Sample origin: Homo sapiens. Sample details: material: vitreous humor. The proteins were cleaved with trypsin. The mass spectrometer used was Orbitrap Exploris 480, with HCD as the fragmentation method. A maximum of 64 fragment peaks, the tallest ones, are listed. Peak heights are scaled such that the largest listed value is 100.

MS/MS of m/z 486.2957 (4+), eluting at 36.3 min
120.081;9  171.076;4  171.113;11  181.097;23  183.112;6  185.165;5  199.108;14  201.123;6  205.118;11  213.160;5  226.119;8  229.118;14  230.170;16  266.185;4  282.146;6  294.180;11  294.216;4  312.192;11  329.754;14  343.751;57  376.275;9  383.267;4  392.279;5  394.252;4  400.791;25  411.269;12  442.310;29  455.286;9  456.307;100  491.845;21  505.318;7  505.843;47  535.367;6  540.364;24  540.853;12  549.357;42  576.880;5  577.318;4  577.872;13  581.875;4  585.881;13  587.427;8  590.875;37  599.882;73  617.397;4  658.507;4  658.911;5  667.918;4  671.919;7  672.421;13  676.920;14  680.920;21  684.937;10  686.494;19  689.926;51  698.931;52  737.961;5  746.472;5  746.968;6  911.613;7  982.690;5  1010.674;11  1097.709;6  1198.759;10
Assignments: 205.118 is y2; 587.427 is b1; 294.216 is b1++; 686.494 is b2; 343.751 is b2++; 392.279 is b3++; 911.613 is b4; 456.307 is b4++; 1010.674 is b5; 505.843 is b5++; 1097.709 is b6; 549.357 is b6++; 1198.759 is b7; 599.882 is b7++; 698.931 is b9++; 590.875 is b7-H2O++; 689.926 is b9-H2O++; 746.472 is b10-H2O++; 746.968 is b10-NH3++; 658.507 is a2; 171.113 is internal-TP-CO; 181.097 is internal-TP-H2O; 185.165 is internal-LV-CO; 199.108 is internal-TP; 201.123 is internal-VE-CO; 213.160 is internal-LV; 226.119 is internal-PQ; 229.118 is internal-VE; 294.180 is internal-PTL-H2O; 312.192 is internal-PTL; 230.170 is intact tag
Ranking: {"[TMT6plex]-K[TMT6plex]VPQVSTPTLVEVS": "99%"}
Elemental formula: C82[13C]8H154N18[15N]2O26
Explained intensity: 67%
Bonds covered: 9 of 13
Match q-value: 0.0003
Termini: one end was not made by the enzyme
Order not shown by the fragments: P8-T9, L10-E12, V13-S14